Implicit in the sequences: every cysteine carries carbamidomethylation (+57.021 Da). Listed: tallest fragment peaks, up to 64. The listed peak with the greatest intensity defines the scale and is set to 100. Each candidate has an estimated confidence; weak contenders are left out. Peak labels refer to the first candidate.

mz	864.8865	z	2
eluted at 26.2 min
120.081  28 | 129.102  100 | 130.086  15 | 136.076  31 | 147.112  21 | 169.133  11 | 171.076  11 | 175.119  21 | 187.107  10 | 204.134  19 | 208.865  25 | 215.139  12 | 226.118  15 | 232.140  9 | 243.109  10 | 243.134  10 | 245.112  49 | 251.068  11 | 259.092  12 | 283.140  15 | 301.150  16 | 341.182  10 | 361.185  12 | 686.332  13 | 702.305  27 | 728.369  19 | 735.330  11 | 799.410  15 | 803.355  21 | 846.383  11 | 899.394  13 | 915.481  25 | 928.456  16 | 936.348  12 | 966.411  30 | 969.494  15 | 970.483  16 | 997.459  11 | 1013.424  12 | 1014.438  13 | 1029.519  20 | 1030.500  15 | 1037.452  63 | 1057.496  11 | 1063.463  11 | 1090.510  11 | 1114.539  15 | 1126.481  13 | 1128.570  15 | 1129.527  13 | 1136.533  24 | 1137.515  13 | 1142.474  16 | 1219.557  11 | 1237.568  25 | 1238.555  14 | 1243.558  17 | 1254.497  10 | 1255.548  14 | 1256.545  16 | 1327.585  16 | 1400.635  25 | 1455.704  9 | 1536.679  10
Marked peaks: 175.119 y1 +R, 232.140 y2 +G, 361.185 y3 +E, 702.305 y6 +PED, 803.355 y7 +T, 966.411 y8 +Y, 1037.452 y9 +A, 1136.533 y10 +V, 1237.568 y11 +T, 1400.635 y12 +Y, 1219.557 y11-H2O, 136.076 immonium Y
Suggested sequence: GDGVYTVAYTPEDEGR
Posterior probability: 0.99
Elemental formula: C74H109N19O29 | Monoisotopic mass: 1727.7639 Da | Precursor mass error: -3.1 ppm | Matched intensity: 26% | Backbone bonds with an ion: 10 of 15 | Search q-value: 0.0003 | Measured neutral mass: 1727.758 Da | Order taken from the database: G1-V4, P11-D13

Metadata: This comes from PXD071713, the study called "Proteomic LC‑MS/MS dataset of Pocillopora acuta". Sample source (organism): Pocillopora acuta. Conditions of this sample: material: whole larvae (pool of 10); time: stage 4 settler. Peptides were produced with trypsin as the protease. The instrument was Q Exactive HF, and the fragmentation method was HCD.